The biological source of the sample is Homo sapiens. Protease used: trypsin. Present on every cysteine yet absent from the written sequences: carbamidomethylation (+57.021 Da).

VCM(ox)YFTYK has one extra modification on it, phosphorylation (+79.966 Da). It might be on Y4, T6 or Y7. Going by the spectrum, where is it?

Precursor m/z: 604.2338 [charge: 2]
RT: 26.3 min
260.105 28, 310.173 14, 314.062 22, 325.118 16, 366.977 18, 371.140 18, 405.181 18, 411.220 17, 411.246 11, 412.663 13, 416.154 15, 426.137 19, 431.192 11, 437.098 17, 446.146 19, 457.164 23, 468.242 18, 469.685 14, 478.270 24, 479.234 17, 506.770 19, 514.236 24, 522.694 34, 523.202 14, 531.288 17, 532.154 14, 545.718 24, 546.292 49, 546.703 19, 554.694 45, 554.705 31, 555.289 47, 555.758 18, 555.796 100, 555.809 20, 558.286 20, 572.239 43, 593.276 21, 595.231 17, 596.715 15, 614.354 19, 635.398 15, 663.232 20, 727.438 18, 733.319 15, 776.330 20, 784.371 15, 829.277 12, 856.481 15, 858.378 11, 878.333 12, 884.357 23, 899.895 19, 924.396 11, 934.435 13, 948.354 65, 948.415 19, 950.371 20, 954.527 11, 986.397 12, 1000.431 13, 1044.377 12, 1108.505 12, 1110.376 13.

It is on Y4, making the peptide VCM(ox)Y(ph)FTYK. The assignment to Y4 agrees with y3 at 411.220 and y4 at 558.286, while the assignment to T6 does not. Putting the modification on Y4 matches y2 at 310.173, y3 at 411.220 and y4 at 558.286; putting it on Y7 does not.

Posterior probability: 0.99
Identified fragments: 310.173 [y2]; 411.220 [y3]; 558.286 [y4]; 948.354 [y6]; 554.694 [y7^2]; 260.105 [b2]; 884.357 [y6-64]; 1044.377 [y7-64]; 522.694 [y7-64^2]; 595.231 [parent-18^2]